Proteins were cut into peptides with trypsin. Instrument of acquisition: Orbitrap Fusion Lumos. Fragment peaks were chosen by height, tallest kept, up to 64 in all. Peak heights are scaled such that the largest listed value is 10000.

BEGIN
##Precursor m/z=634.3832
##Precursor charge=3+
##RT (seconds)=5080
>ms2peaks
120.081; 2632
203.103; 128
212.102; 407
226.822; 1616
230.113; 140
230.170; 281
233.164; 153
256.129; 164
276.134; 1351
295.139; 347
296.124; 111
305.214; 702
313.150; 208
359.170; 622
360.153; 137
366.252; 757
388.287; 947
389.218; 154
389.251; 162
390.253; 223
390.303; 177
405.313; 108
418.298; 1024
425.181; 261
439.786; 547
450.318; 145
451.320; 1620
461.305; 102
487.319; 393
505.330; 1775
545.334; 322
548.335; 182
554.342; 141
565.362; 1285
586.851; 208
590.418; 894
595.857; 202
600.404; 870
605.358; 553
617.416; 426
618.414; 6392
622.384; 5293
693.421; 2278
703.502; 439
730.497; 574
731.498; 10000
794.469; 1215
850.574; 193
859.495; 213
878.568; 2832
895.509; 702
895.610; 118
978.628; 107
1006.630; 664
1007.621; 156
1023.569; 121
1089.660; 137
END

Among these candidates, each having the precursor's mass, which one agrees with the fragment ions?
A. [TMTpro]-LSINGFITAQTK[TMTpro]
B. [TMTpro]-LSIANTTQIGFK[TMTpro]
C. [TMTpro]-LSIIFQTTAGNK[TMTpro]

Pick C, [TMTpro]-LSIIFQTTAGNK[TMTpro]. Count the b and y ions that match: 4 for A, 4 for B and 13 for C.

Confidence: very strong
Interpreted peaks: 731.498: b4, 618.414: b3, 622.384: y3, 878.568: b5, 120.081: imm. F, 693.421: y4, 505.330: b2, 451.320: y1, 276.134: FQ internal, 565.362: y2, 794.469: y5, 418.298: b1, 590.418: a3, 600.404: b3-H2O, 305.214: intact tag, 895.509: y6, 1006.630: b6, 605.358: y3-NH3, 703.502: a4, 212.102: QT-H2O internal, 487.319: b2-H2O, 850.574: a5, 548.335: y2-NH3, 390.303: a1, 389.218: IFQ internal, 230.113: QT internal, 1089.660: b7-H2O, 203.103: TT internal, 1023.569: y7, 978.628: a6